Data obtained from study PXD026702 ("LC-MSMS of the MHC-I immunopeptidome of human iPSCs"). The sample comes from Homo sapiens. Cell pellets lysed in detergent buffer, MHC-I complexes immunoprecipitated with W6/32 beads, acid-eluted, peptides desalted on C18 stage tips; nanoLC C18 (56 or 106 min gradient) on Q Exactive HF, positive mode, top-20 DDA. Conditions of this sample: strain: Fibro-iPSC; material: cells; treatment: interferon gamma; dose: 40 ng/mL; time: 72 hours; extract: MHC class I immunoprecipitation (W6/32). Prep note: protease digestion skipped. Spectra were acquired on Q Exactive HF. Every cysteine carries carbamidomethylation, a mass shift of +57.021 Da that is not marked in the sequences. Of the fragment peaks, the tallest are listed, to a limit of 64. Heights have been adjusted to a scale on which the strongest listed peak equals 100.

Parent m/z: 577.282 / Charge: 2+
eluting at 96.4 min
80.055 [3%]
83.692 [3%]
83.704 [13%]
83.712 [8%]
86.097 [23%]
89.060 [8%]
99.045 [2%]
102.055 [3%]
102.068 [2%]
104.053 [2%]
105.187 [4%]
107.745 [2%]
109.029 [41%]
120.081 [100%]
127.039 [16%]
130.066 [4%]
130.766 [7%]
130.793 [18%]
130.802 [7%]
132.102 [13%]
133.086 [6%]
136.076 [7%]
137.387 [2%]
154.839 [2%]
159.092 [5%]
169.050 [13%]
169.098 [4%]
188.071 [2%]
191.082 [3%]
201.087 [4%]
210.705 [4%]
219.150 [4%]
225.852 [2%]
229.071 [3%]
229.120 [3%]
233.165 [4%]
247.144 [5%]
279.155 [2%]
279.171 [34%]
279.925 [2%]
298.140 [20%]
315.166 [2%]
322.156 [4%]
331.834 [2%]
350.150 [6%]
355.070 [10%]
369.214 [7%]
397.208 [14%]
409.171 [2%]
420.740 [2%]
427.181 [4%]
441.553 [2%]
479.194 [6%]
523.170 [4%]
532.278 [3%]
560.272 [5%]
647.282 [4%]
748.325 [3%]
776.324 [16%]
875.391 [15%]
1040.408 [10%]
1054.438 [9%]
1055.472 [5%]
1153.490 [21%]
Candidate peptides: {"YWEPAEVFL": "99%"}
Cleavages seen: 6 of 8
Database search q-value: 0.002
Source protein: DDB1- and CUL4-associated factor 1 (DCAF1, Q9Y4B6)
Residues: 584-592
Species: Homo sapiens
Order not fixed by the main ion series: Y1-W2, P4-A5
Matched peaks:
mz,ion
132.102,y1
279.171,y2
350.150,b2
479.194,b3
647.282,b5
776.324,b6
875.391,b7
322.156,a2
748.325,a6
169.098,PA internal
201.087,AE internal
219.150,VF-CO internal
229.120,EV internal
247.144,VF internal
298.140,EPA internal
397.208,PAEV internal
427.181,EPAE internal
86.097,imm(L/I)
102.055,imm(E)
120.081,imm(F)
136.076,imm(Y)
159.092,imm(W)